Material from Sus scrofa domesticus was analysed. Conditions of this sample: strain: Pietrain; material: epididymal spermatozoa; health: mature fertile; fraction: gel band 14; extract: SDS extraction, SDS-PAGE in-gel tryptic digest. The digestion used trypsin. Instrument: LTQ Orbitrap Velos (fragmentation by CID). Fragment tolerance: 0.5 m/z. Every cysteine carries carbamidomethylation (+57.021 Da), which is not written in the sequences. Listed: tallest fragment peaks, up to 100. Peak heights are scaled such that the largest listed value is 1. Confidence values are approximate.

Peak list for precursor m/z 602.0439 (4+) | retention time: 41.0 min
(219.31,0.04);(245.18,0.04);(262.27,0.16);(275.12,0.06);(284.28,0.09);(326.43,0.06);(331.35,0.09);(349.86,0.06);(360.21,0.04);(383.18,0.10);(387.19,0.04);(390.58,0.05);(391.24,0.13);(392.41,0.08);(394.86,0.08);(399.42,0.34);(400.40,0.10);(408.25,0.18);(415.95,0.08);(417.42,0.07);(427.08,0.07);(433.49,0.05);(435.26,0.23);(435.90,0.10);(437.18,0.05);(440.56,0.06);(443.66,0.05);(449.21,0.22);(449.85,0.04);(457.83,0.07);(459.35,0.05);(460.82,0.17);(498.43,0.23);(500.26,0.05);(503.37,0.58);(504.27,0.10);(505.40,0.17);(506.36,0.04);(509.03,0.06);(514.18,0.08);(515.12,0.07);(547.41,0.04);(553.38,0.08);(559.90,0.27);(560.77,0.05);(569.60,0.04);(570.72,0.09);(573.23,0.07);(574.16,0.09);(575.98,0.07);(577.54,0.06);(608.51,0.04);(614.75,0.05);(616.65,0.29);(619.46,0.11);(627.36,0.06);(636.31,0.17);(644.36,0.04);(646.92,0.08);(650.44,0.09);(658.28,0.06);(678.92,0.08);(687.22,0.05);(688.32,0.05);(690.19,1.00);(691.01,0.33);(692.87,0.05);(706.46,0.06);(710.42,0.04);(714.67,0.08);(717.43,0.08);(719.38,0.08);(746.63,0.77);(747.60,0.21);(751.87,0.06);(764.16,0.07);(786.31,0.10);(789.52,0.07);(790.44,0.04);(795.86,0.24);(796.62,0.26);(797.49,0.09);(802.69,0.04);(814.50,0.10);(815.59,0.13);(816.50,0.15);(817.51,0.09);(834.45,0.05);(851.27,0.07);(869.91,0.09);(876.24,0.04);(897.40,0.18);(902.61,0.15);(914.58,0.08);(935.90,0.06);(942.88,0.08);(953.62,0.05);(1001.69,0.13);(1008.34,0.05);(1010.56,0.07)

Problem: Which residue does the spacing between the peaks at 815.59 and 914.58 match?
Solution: The spacing of 98.99 matches valine (V), whose residue mass is 99.07.

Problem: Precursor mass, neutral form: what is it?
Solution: It comes to 2404.146 Da, via (m/z − 1.00728) × 4.

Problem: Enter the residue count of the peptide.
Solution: 21 residues.

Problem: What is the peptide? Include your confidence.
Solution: QHSNSNM(+15.99)VIM(+15.99)LIGNKSDLESR (0.99)

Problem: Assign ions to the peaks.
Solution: 262.27 y2; 391.24 y3; 399.42 b7-H2O²⁺; 408.25 b7²⁺; 503.37 y9²⁺; 559.90 y10²⁺; 616.65 y11²⁺; 619.46 y5; 650.44 b6-H2O; 690.19 y12²⁺; 706.46 y6; 746.63 y13²⁺; 815.59 b7; 816.50 y7-H2O; 817.51 y7-H2O+i; 834.45 y7; 869.91 y15²⁺; 897.40 b8-NH3; 914.58 b8

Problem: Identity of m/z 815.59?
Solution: Ion: b7. m/z: 815.59. Corresponds to the first 7 residues (QHSNSNM), charge 1+.

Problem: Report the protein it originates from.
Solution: RAB2A, member RAS oncogene family (RAB2A, A0A0B8RSC2), residues 106 to 126.